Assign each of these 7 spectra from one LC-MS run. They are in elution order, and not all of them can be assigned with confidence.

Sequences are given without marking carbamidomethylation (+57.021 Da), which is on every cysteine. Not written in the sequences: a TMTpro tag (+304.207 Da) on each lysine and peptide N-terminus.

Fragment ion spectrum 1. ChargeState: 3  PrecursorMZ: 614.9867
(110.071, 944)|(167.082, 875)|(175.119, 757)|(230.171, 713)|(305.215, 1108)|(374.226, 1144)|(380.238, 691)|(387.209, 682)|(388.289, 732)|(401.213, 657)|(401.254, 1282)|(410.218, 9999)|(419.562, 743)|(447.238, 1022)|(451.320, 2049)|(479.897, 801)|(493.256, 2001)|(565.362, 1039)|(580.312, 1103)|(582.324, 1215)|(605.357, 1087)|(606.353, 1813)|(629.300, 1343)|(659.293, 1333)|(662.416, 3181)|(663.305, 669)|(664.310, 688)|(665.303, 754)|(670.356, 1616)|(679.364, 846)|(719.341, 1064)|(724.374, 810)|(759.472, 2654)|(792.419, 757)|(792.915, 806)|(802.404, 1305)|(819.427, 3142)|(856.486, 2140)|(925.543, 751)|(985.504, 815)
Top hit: RDAGDPS[Phospho]PPNK with an M+1 precursor
Reliability: 99%
From protein: WW domain-containing adapter protein with coiled-coil (WAC, Q9BTA9)
Residues: 47-57
Organism: Homo sapiens
Fragment matches:
(110.071, 944) <unassigned>|(167.082, 875) <unassigned>|(175.119, 757) <unassigned>|(230.171, 713) <unassigned>|(305.215, 1108) <tag ion>|(374.226, 1144) <unassigned>|(380.238, 691) <y(4)++>|(387.209, 682) <unassigned>|(388.289, 732) <unassigned>|(401.213, 657) <b(5)-H2O++>|(401.254, 1282) <unassigned>|(410.218, 9999) <b(5)++>|(419.562, 743) <unassigned>|(447.238, 1022) <unassigned>|(451.320, 2049) <y(1)>|(479.897, 801) <unassigned>|(493.256, 2001) <b(7)-H3PO4++>|(565.362, 1039) <y(2)>|(580.312, 1103) <unassigned>|(582.324, 1215) <unassigned>|(605.357, 1087) <unassigned>|(606.353, 1813) <unassigned>|(629.300, 1343) <unassigned>|(659.293, 1333) <unassigned>|(662.416, 3181) <y(3)>|(663.305, 669) <unassigned>|(664.310, 688) <unassigned>|(665.303, 754) <unassigned>|(670.356, 1616) <unassigned>|(679.364, 846) <unassigned>|(719.341, 1064) <unassigned>|(724.374, 810) <unassigned>|(759.472, 2654) <y(4)>|(792.419, 757) <unassigned>|(792.915, 806) <unassigned>|(802.404, 1305) <b(5)-NH3>|(819.427, 3142) <b(5)>|(856.486, 2140) <unassigned>|(925.543, 751) <y(6)-H3PO4>|(985.504, 815) <b(7)-H3PO4>

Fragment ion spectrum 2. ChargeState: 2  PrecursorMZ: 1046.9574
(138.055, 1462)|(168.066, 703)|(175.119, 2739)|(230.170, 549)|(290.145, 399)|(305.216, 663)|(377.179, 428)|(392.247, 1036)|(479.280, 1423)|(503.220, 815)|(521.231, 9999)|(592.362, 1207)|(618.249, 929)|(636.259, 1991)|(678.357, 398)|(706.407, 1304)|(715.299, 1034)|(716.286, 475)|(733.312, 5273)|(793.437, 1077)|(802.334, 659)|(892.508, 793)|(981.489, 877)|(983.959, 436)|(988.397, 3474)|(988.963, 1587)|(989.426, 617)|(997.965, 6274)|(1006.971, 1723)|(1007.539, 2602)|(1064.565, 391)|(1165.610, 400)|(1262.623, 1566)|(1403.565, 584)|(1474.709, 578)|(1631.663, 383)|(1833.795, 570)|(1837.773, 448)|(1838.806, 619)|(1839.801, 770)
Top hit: SSINSVDGES[Phospho]PN[Deamidated]GSSDR
Reliability: 90%
From protein: TBC1 domain family member 23 (TBC1D23, Q9NUY8)
Residues: 465-481
Organism: Homo sapiens
Fragment matches:
(138.055, 1462) <unassigned>|(168.066, 703) <unassigned>|(175.119, 2739) <y(1)>|(230.170, 549) <unassigned>|(290.145, 399) <y(2)>|(305.216, 663) <tag ion>|(377.179, 428) <y(3)>|(392.247, 1036) <b(1)>|(479.280, 1423) <b(2)>|(503.220, 815) <y(5)-H2O>|(521.231, 9999) <y(5)>|(592.362, 1207) <b(3)>|(618.249, 929) <y(6)-H2O>|(636.259, 1991) <y(6)>|(678.357, 398) <unassigned>|(706.407, 1304) <b(4)>|(715.299, 1034) <y(7)-H2O>|(716.286, 475) <y(7)-NH3>|(733.312, 5273) <y(7)>|(793.437, 1077) <b(5)>|(802.334, 659) <y(8)-H3PO4>|(892.508, 793) <b(6)>|(981.489, 877) <unassigned>|(983.959, 436) <unassigned>|(988.397, 3474) <y(10)-H3PO4>|(988.963, 1587) <unassigned>|(989.426, 617) <unassigned>|(997.965, 6274) <parent-H3PO4++>|(1006.971, 1723) <unassigned>|(1007.539, 2602) <b(7)>|(1064.565, 391) <b(8)>|(1165.610, 400) <unassigned>|(1262.623, 1566) <b(10)-H3PO4>|(1403.565, 584) <y(14)-H3PO4>|(1474.709, 578) <b(12)-H3PO4>|(1631.663, 383) <unassigned>|(1833.795, 570) <unassigned>|(1837.773, 448) <unassigned>|(1838.806, 619) <unassigned>|(1839.801, 770) <unassigned>

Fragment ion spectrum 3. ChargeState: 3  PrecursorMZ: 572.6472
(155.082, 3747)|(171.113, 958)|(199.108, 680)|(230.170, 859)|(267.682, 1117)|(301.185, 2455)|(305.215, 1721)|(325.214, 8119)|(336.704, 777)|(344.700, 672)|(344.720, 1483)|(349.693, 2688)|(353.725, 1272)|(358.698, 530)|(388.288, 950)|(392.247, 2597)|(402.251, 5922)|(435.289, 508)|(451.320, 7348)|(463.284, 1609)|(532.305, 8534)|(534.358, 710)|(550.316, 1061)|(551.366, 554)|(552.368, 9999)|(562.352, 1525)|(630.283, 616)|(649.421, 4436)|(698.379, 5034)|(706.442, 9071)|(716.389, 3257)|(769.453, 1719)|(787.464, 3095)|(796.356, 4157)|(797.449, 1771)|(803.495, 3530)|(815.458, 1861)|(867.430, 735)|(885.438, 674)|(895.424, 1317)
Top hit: SAS[Phospho]PSVPGPTK
Reliability: 99%
From protein: Histone-lysine N-methyltransferase 2A (KMT2A, Q03164)
Residues: 3525-3535
Organism: Homo sapiens
Fragment matches:
(155.082, 3747) <int PG>|(171.113, 958) <int PT-CO>|(199.108, 680) <int PT>|(230.170, 859) <unassigned>|(267.682, 1117) <y(2)-H2O++>|(301.185, 2455) <unassigned>|(305.215, 1721) <tag ion>|(325.214, 8119) <y(3)++>|(336.704, 777) <unassigned>|(344.700, 672) <unassigned>|(344.720, 1483) <y(4)-H2O++>|(349.693, 2688) <unassigned>|(353.725, 1272) <y(4)++>|(358.698, 530) <unassigned>|(388.288, 950) <unassigned>|(392.247, 2597) <b(1)>|(402.251, 5922) <y(5)++>|(435.289, 508) <a(2)>|(451.320, 7348) <y(1)>|(463.284, 1609) <b(2)>|(532.305, 8534) <b(3)-H3PO4>|(534.358, 710) <y(2)-H2O>|(550.316, 1061) <unassigned>|(551.366, 554) <unassigned>|(552.368, 9999) <y(2)>|(562.352, 1525) <unassigned>|(630.283, 616) <b(3)>|(649.421, 4436) <y(3)>|(698.379, 5034) <unassigned>|(706.442, 9071) <y(4)>|(716.389, 3257) <b(5)-H3PO4>|(769.453, 1719) <unassigned>|(787.464, 3095) <unassigned>|(796.356, 4157) <b(5)-H2O>|(797.449, 1771) <unassigned>|(803.495, 3530) <y(5)>|(815.458, 1861) <b(6)-H3PO4>|(867.430, 735) <unassigned>|(885.438, 674) <unassigned>|(895.424, 1317) <b(6)-H2O>

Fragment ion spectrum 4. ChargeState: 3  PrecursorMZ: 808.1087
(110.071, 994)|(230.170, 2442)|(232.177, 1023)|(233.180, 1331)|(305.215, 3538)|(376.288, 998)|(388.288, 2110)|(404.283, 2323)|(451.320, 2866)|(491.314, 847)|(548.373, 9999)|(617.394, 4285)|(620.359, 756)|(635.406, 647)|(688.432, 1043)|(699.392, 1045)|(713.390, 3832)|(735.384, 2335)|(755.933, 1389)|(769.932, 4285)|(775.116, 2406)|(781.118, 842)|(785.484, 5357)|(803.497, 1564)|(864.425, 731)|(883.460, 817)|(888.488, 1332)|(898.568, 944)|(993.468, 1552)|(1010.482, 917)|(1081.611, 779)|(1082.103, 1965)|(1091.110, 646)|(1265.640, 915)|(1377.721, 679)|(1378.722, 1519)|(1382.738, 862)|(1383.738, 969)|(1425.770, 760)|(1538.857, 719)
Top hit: VSEDEEKLPAS[Phospho]PK with an M+1 precursor
Reliability: 99%
From protein: [F-actin]-monooxygenase MICAL3 (MICAL3, Q7RTP6)
Residues: 1133-1145
Organism: Homo sapiens
Fragment matches:
(110.071, 994) <unassigned>|(230.170, 2442) <unassigned>|(232.177, 1023) <unassigned>|(233.180, 1331) <unassigned>|(305.215, 3538) <tag ion>|(376.288, 998) <a(1)>|(388.288, 2110) <unassigned>|(404.283, 2323) <b(1)>|(451.320, 2866) <y(1)>|(491.314, 847) <b(2)>|(548.373, 9999) <y(2)>|(617.394, 4285) <y(3)-H3PO4>|(620.359, 756) <b(3)>|(635.406, 647) <unassigned>|(688.432, 1043) <y(4)-H3PO4>|(699.392, 1045) <unassigned>|(713.390, 3832) <b(7)++>|(735.384, 2335) <b(4)>|(755.933, 1389) <unassigned>|(769.932, 4285) <b(8)++>|(775.116, 2406) <parent-H3PO4+++>|(781.118, 842) <unassigned>|(785.484, 5357) <y(5)-H3PO4>|(803.497, 1564) <unassigned>|(864.425, 731) <b(5)>|(883.460, 817) <y(5)>|(888.488, 1332) <b(11)-H3PO4++>|(898.568, 944) <y(6)-H3PO4>|(993.468, 1552) <b(6)>|(1010.482, 917) <unassigned>|(1081.611, 779) <unassigned>|(1082.103, 1965) <unassigned>|(1091.110, 646) <unassigned>|(1265.640, 915) <unassigned>|(1377.721, 679) <unassigned>|(1378.722, 1519) <unassigned>|(1382.738, 862) <unassigned>|(1383.738, 969) <unassigned>|(1425.770, 760) <b(7)>|(1538.857, 719) <b(8)>

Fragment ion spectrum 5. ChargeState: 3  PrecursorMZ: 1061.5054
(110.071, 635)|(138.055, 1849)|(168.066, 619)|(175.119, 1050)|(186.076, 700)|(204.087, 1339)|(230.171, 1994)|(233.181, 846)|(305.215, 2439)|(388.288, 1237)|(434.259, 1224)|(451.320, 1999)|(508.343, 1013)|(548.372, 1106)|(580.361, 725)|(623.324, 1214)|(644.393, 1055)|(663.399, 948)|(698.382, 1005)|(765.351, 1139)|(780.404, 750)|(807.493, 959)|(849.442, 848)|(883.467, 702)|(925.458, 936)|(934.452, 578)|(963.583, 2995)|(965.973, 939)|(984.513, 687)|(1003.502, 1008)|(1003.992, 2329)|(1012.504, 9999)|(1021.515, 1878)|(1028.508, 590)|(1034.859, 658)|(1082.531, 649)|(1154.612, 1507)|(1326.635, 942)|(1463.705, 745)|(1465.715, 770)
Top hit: LSSERPSS[Phospho]DGEGVVEN[Deamidated]GITTCNGK
Reliability: 90%
From protein: Actin filament-associated protein 1 (AFAP1, Q8N556)
Residues: 276-299
Organism: Homo sapiens
Fragment matches:
(110.071, 635) <unassigned>|(138.055, 1849) <unassigned>|(168.066, 619) <unassigned>|(175.119, 1050) <unassigned>|(186.076, 700) <unassigned>|(204.087, 1339) <unassigned>|(230.171, 1994) <unassigned>|(233.181, 846) <unassigned>|(305.215, 2439) <tag ion>|(388.288, 1237) <unassigned>|(434.259, 1224) <unassigned>|(451.320, 1999) <y(1)>|(508.343, 1013) <y(2)>|(548.372, 1106) <unassigned>|(580.361, 725) <unassigned>|(623.324, 1214) <b(9)-H3PO4++>|(644.393, 1055) <unassigned>|(663.399, 948) <unassigned>|(698.382, 1005) <unassigned>|(765.351, 1139) <b(11)++>|(780.404, 750) <unassigned>|(807.493, 959) <unassigned>|(849.442, 848) <unassigned>|(883.467, 702) <y(5)>|(925.458, 936) <unassigned>|(934.452, 578) <unassigned>|(963.583, 2995) <unassigned>|(965.973, 939) <b(16)-H3PO4++>|(984.513, 687) <y(6)>|(1003.502, 1008) <unassigned>|(1003.992, 2329) <unassigned>|(1012.504, 9999) <unassigned>|(1021.515, 1878) <unassigned>|(1028.508, 590) <unassigned>|(1034.859, 658) <unassigned>|(1082.531, 649) <unassigned>|(1154.612, 1507) <y(8)>|(1326.635, 942) <unassigned>|(1463.705, 745) <unassigned>|(1465.715, 770) <unassigned>

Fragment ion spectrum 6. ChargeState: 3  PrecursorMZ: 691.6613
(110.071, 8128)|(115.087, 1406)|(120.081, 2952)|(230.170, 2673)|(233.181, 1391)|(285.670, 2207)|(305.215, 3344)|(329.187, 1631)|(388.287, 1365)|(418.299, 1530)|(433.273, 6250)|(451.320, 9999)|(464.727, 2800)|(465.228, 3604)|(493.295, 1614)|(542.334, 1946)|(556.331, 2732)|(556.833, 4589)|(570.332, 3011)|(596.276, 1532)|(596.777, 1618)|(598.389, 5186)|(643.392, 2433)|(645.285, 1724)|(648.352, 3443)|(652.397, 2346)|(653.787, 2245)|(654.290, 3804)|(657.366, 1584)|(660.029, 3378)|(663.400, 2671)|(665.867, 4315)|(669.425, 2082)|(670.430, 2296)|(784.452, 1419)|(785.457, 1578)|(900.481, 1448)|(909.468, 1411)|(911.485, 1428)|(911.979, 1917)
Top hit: QHSSDS[Phospho]FDDAFK with an M+1 precursor
Reliability: 45%
Other contenders: QHSS[Phospho]DSFDDAFK with an M+1 precursor (45%)
From protein: Cap-specific mRNA (nucleoside-2'-O-)-methyltransferase 1 (CMTR1, Q8N1G2)
Residues: 61-72
Organism: Homo sapiens
Fragment matches, taking the likeliest candidate:
(110.071, 8128) <immonium H>|(115.087, 1406) <unassigned>|(120.081, 2952) <immonium F>|(230.170, 2673) <unassigned>|(233.181, 1391) <unassigned>|(285.670, 2207) <b(2)++>|(305.215, 3344) <tag ion>|(329.187, 1631) <b(3)++>|(388.287, 1365) <unassigned>|(418.299, 1530) <unassigned>|(433.273, 6250) <b(1)>|(451.320, 9999) <y(1)>|(464.727, 2800) <b(6)-H3PO4++>|(465.228, 3604) <b(6)-H3PO4++ 13C>|(493.295, 1614) <unassigned>|(542.334, 1946) <a(2)>|(556.331, 2732) <unassigned>|(556.833, 4589) <unassigned>|(570.332, 3011) <b(2)>|(596.276, 1532) <unassigned>|(596.777, 1618) <unassigned>|(598.389, 5186) <y(2)>|(643.392, 2433) <unassigned>|(645.285, 1724) <unassigned>|(648.352, 3443) <unassigned>|(652.397, 2346) <y(3)-NH3>|(653.787, 2245) <unassigned>|(654.290, 3804) <unassigned>|(657.366, 1584) <b(3)>|(660.029, 3378) <unassigned>|(663.400, 2671) <unassigned>|(665.867, 4315) <unassigned>|(669.425, 2082) <y(3)>|(670.430, 2296) <y(3) 13C>|(784.452, 1419) <y(4)>|(785.457, 1578) <y(4) 13C>|(900.481, 1448) <unassigned>|(909.468, 1411) <unassigned>|(911.485, 1428) <unassigned>|(911.979, 1917) <unassigned>

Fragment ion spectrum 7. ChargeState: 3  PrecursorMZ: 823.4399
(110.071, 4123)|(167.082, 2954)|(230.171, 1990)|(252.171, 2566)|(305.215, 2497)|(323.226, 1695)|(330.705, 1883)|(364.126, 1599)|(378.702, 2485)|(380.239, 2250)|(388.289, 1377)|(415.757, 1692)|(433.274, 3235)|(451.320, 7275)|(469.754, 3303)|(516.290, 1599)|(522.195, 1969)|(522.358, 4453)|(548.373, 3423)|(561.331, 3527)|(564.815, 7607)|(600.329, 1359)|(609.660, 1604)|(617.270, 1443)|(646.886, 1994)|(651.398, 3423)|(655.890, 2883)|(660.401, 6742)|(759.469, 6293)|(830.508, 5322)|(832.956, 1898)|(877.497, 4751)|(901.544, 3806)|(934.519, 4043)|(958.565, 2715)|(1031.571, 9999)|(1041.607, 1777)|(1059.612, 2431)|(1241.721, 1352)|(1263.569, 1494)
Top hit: QQVVAAGTLS[Phospho]PPGPEEAK with an M+1 precursor
Reliability: 98%
From protein: Inositol-trisphosphate 3-kinase B (ITPKB, P27987)
Residues: 111-128
Organism: Homo sapiens
Fragment matches:
(110.071, 4123) <unassigned>|(167.082, 2954) <unassigned>|(230.171, 1990) <unassigned>|(252.171, 2566) <unassigned>|(305.215, 2497) <tag ion>|(323.226, 1695) <unassigned>|(330.705, 1883) <unassigned>|(364.126, 1599) <unassigned>|(378.702, 2485) <unassigned>|(380.239, 2250) <unassigned>|(388.289, 1377) <unassigned>|(415.757, 1692) <unassigned>|(433.274, 3235) <b(1)>|(451.320, 7275) <y(1)>|(469.754, 3303) <unassigned>|(516.290, 1599) <y(7)++>|(522.195, 1969) <unassigned>|(522.358, 4453) <y(2)>|(548.373, 3423) <unassigned>|(561.331, 3527) <b(2)>|(564.815, 7607) <y(8)++>|(600.329, 1359) <unassigned>|(609.660, 1604) <unassigned>|(617.270, 1443) <unassigned>|(646.886, 1994) <unassigned>|(651.398, 3423) <y(3)>|(655.890, 2883) <unassigned>|(660.401, 6742) <b(3)>|(759.469, 6293) <b(4)>|(830.508, 5322) <b(5)>|(832.956, 1898) <unassigned>|(877.497, 4751) <y(5)>|(901.544, 3806) <b(6)>|(934.519, 4043) <y(6)>|(958.565, 2715) <b(7)>|(1031.571, 9999) <y(7)>|(1041.607, 1777) <b(8)-H2O>|(1059.612, 2431) <b(8)>|(1241.721, 1352) <b(10)-H3PO4>|(1263.569, 1494) <unassigned>

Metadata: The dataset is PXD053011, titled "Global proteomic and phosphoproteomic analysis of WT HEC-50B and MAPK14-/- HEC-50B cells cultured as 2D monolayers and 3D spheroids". Origin (species): Homo sapiens. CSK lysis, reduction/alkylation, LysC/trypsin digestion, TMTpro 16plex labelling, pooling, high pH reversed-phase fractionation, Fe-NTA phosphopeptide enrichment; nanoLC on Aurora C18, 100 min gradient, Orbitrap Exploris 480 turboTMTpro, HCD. Sample conditions: strain: HEC-50B; material: cells; time: 12 days culture; extract: phosphopeptides (Fe-NTA enrichment); mixed conditions: wild type and MAPK14 knockout, 2D monolayer and 3D spheroid; fraction: 3. Enzymatic digestion was performed using trypsin. Fragmentation: HCD; instrument: Orbitrap Exploris 480.